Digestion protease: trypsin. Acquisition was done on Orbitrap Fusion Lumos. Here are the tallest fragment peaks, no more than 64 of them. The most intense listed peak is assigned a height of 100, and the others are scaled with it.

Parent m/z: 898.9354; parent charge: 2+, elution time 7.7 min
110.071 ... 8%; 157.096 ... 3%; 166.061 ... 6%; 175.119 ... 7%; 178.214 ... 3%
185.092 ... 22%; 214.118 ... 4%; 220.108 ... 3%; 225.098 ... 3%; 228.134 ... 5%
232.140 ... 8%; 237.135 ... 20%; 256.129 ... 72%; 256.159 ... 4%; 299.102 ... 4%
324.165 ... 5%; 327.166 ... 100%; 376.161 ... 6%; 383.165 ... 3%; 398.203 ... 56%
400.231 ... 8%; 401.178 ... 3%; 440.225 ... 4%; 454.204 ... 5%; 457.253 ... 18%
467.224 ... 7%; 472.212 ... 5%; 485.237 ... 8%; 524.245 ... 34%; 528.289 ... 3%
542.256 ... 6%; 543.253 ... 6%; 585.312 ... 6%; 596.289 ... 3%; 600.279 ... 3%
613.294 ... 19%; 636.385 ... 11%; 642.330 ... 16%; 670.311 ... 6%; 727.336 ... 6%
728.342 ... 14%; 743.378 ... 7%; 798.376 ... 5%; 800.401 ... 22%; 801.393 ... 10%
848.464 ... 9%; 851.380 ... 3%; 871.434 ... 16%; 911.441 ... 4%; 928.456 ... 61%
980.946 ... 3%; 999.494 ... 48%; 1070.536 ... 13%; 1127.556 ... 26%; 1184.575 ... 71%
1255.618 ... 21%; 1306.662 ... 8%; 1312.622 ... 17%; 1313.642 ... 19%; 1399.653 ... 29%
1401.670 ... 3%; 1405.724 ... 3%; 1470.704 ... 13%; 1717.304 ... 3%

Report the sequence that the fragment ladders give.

The precursor appears at m/z 898.9354 with charge 2+; its neutral mass is 1795.856 Da.

y series | from C-terminus | start H2O + H+ (19.018):
y1 175.119: +156.101 = R
y2 232.140: +57.021 = G
y4 400.231: +168.091 = a gap that fits A + P (order open)
y5 457.253: +57.022 = G
y6 528.289: +71.036 = A
y7 585.312: +57.023 = G
y8 642.330: +57.018 = G
y9 743.378: +101.048 = T
y10 800.401: +57.023 = G
y11 871.434: +71.033 = A
y12 928.456: +57.022 = G
y13 999.494: +71.038 = A
y14 1070.536: +71.042 = A
y15 1127.556: +57.020 = G
y16 1184.575: +57.019 = G
y17 1255.618: +71.043 = A
y18 1312.622: +57.004 = G
y19 1399.653: +87.031 = S
y20 1470.704: +71.051 = A
From the final y ion to the whole peptide (MH+): 326.16 = a gap, not read here

The b series is read from the N-terminus and starts from a proton (1.007):
b2 185.092: +184.085 = a gap that fits P + S (order open)
b3 256.129: +71.037 = A
b4 327.166: +71.037 = A
b5 398.203: +71.037 = A
b6 485.237: +87.034 = S
b7 542.256: +57.019 = G
b8 613.294: +71.038 = A
b9 670.311: +57.017 = G
b10 727.336: +57.025 = G
b11 798.376: +71.040 = A

What the steps support is [184.085 Da]AAASGAGGAAGAGTGGAG[168.091 Da]GR; they leave the rest open.

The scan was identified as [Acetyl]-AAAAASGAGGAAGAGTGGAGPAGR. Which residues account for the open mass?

184.085: [Acetyl]-AA, 184.085 by calculation
168.091: PA, 168.090 by calculation
The peptide's calculated mass is 1795.856 Da.

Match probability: 99%
Labelled peaks:
ion	m/z
y1	175.119
y2	232.140
y4	400.231
y5	457.253
y6	528.289
y7	585.312
y8	642.330
y9	743.378
y10	800.401
y11	871.434
y12	928.456
y13	999.494
y14	1070.536
y15	1127.556
y16	1184.575
y17	1255.618
y18	1312.622
y19	1399.653
y20	1470.704
b2	185.092
b3	256.129
b4	327.166
b5	398.203
b6	485.237
b7	542.256
b8	613.294
b9	670.311
b10	727.336
b11	798.376
y5-17	440.225
y12-17	911.441
b6-18	467.224
b7-18	524.245
a2	157.096
a3	228.134
int AAA	214.118